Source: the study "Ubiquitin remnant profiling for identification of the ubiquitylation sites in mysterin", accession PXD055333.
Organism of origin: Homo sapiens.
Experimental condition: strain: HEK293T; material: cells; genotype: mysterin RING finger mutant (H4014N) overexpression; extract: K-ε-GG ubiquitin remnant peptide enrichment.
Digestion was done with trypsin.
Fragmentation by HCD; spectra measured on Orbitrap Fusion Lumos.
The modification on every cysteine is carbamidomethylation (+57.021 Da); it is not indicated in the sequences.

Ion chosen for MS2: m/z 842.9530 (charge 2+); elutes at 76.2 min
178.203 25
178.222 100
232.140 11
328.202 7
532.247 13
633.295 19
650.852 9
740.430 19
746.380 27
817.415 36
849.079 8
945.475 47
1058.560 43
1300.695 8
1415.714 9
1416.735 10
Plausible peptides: {"GLVDK(+114.04)LQALTGNEGR": 0.99}
Modifications: a diglycine remnant of ubiquitin on K5; Elemental formula: C70H121N23O25; Precursor error: +0.6 ppm; Share of listed intensity explained: 62%; Cleavages seen: 9 of 14; Protein: Anamorsin (CIAPIN1, Q6FI81); Species: Homo sapiens; Stretches of unproven order: G1-V3, G11-E13, G14-R15
Annotation:
mz,ion
232.140,y2
532.247,y5
633.295,y6
650.852,y11 2+
740.430,b6
746.380,y7
817.415,y8
945.475,y9
1058.560,y10
1300.695,y11
1415.714,y12